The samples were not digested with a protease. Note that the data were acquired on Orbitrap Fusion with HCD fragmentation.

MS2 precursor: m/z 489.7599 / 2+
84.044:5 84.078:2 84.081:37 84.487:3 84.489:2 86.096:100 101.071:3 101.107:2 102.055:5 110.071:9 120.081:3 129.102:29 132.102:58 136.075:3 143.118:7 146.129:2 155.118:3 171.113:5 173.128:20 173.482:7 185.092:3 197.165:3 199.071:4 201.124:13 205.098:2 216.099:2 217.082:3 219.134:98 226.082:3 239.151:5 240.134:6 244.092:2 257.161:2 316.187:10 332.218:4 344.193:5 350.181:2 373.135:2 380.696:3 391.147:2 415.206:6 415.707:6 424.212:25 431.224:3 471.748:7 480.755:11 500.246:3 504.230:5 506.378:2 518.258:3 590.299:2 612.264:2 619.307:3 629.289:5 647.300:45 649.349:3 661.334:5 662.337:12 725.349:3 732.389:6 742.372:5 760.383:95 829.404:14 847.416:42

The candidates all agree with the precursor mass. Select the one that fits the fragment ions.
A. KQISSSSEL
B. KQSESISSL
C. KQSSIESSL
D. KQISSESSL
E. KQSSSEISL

E = KQSSSEISL.

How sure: almost certain
Peak identities:
ion	m/z
y1	132.10
y2	219.13
y3	332.22
b2	257.16
b3	344.19
b4	431.22
b5	518.26
b6	647.30
b7	760.38
b7^2+	380.70
b8	847.42
b8^2+	424.21
y2-18	201.12
b2-18	239.15
b2-17	240.13
b5-18	500.25
b6-18	629.29
b7-18	742.37
b8-18	829.40
b8-18^2+	415.21
a1	101.11
a6	619.31
a7	732.39
p-18^2+	480.76
internal-SE-18	199.07
internal-QS	216.10
internal-SE	217.08
internal-SSSE	391.15
immonium E-18	84.04
immonium K-17	84.08
immonium L/I	86.10
immonium Q	101.07
immonium E	102.06